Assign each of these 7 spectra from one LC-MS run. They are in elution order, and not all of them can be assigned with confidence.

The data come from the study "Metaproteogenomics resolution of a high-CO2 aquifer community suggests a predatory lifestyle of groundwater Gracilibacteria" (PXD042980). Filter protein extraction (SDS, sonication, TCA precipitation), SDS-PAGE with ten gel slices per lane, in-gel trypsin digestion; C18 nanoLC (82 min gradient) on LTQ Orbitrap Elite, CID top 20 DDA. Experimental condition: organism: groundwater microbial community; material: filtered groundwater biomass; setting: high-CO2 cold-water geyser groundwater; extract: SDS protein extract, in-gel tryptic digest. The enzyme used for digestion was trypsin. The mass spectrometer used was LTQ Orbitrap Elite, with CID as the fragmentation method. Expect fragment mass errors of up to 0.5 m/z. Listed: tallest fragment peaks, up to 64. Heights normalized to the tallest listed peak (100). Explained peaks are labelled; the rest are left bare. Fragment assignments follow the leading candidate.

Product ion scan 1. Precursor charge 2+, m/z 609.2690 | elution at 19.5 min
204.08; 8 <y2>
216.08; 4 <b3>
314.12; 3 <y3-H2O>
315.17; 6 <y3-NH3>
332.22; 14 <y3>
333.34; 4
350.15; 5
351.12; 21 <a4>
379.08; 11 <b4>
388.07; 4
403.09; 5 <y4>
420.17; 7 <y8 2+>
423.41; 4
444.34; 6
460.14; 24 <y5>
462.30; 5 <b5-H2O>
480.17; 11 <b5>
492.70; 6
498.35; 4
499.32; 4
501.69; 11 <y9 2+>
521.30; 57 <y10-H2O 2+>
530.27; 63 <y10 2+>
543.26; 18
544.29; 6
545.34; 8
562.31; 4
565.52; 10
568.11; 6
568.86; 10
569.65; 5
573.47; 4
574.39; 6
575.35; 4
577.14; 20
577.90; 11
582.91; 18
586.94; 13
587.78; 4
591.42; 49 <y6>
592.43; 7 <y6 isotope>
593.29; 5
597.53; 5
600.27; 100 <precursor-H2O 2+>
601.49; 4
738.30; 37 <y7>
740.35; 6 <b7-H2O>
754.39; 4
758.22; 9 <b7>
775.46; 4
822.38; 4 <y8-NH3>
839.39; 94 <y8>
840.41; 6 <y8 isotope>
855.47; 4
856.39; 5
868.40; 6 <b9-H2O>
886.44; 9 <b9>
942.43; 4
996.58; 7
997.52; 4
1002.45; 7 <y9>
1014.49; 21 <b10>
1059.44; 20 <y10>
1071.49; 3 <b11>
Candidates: {"ASGYTM(ox)MGAQGK": "80%", "ASGYTMM(ox)GAQGK": "15%"}
The doubt is over which residue is modified.
Precursor neutral mass: 1216.523 Da

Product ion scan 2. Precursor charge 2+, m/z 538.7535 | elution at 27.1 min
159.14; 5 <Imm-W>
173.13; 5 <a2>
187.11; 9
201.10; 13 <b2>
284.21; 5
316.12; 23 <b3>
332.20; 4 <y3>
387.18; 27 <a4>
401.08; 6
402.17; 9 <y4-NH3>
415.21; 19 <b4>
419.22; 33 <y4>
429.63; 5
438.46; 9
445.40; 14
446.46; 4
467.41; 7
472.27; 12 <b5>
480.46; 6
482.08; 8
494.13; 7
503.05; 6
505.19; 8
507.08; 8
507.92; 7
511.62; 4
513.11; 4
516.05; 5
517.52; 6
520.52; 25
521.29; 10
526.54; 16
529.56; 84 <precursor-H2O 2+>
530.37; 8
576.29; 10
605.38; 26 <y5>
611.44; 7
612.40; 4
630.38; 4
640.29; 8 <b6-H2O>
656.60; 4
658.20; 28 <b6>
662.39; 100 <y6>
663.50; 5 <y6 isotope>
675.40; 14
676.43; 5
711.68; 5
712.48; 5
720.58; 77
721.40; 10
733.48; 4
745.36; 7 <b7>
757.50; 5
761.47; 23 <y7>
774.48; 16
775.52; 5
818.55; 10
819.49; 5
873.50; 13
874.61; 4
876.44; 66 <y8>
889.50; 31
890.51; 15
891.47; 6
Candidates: {"AEDVGWSANK": "99%"}
Modified residues: none
Precursor neutral mass: 1075.492 Da

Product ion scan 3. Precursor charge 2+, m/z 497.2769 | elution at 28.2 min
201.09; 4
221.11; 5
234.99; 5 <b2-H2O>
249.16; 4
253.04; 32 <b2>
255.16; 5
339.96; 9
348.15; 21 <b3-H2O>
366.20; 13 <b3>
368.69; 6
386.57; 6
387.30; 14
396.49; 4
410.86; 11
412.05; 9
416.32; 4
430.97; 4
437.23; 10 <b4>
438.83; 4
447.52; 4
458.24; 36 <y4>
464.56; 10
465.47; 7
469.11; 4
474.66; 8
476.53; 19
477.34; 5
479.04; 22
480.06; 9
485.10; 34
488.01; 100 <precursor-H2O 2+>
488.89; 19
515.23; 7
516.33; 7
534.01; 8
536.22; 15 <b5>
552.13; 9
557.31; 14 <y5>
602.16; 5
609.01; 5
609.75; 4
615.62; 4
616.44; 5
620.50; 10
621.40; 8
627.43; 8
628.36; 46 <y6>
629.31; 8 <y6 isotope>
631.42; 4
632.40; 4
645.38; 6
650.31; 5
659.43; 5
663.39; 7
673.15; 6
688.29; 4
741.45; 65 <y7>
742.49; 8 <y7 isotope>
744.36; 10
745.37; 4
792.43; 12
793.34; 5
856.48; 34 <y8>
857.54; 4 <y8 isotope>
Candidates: {"HDIAVPVSR": "85%"}
Modified residues: none
Precursor neutral mass: 992.539 Da

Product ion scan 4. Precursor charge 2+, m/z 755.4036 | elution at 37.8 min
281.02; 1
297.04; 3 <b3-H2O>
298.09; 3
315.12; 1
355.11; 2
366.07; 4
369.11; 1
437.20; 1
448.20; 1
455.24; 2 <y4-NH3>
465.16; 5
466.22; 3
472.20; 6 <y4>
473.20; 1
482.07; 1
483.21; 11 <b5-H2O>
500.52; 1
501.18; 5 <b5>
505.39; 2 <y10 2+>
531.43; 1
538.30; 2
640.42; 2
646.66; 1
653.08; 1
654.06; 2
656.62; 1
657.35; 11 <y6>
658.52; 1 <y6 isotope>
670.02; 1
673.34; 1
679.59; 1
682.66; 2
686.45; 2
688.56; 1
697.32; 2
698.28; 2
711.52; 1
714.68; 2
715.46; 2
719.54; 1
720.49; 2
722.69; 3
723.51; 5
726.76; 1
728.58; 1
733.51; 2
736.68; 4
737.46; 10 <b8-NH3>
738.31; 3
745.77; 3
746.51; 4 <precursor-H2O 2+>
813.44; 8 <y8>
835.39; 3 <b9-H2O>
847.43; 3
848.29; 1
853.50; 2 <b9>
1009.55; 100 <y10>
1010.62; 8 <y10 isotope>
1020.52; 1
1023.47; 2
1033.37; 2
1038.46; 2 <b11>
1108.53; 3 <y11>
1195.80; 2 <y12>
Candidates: {"EGQSVPVGVGQPTVR": "90%"}
Modified residues: none
Precursor neutral mass: 1508.793 Da

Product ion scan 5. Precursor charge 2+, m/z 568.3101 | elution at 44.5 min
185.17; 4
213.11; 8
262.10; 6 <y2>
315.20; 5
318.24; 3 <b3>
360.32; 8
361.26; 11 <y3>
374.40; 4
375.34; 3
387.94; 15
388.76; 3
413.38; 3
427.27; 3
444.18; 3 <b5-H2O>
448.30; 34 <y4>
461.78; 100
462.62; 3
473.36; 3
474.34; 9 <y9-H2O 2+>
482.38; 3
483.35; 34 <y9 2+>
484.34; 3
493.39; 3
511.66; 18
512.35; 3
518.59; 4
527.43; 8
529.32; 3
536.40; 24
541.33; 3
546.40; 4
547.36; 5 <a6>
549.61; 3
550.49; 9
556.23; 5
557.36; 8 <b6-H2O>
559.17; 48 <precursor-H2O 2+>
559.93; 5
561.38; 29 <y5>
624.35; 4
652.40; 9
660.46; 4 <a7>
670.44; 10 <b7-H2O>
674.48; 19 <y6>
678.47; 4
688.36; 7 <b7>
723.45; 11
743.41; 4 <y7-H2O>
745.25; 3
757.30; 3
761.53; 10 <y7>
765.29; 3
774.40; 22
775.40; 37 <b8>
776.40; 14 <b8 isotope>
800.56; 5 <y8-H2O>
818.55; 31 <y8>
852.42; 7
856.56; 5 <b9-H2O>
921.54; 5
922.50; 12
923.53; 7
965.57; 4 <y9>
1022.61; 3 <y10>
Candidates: {"LGM(ox)GSLLSVSR": "99%"}
Modified residues: oxidation on M3
Precursor neutral mass: 1134.606 Da

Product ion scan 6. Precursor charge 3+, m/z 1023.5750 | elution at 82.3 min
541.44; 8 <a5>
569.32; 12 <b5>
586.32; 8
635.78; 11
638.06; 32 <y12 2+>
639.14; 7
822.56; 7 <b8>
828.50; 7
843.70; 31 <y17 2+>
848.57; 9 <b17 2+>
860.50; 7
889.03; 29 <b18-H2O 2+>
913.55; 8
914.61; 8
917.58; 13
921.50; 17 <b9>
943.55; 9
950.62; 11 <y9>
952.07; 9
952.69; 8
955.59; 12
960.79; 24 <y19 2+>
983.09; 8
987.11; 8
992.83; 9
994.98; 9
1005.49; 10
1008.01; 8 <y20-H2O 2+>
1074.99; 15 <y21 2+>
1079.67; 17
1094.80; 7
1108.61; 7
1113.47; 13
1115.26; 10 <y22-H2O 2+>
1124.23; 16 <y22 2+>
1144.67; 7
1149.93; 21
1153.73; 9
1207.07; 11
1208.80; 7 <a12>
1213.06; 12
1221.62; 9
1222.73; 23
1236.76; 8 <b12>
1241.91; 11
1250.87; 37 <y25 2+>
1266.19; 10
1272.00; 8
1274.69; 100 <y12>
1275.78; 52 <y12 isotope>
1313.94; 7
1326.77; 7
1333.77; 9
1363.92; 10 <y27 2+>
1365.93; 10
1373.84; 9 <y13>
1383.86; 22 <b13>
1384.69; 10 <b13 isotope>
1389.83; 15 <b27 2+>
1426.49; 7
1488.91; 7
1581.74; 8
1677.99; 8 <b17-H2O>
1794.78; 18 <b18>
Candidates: {"LTQIIGPVVDISFPAGSVPNIYNAVVISGK": "90%"}
Modified residues: none
Precursor neutral mass: 3067.703 Da

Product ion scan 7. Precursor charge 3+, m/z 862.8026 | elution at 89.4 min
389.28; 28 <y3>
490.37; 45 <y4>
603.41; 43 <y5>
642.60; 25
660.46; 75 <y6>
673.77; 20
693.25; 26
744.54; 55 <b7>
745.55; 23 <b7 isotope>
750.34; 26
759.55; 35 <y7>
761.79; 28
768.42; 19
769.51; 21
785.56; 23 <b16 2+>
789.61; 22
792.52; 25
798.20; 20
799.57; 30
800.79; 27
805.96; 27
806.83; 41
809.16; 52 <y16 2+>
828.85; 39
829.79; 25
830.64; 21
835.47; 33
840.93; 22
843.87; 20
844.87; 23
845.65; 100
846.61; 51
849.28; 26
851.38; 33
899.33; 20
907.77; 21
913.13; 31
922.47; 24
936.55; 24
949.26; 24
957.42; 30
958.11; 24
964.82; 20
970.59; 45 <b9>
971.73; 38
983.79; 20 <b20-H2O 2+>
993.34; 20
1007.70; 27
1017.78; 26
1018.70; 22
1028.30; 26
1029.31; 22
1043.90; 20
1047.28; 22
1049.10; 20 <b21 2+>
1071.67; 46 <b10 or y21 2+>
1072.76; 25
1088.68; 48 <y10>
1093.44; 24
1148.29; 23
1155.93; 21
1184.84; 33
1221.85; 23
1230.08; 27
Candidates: {"AMLEDIAILTGGTVIAEEVGLTLEK": "90%"}
Modified residues: none
Precursor neutral mass: 2585.386 Da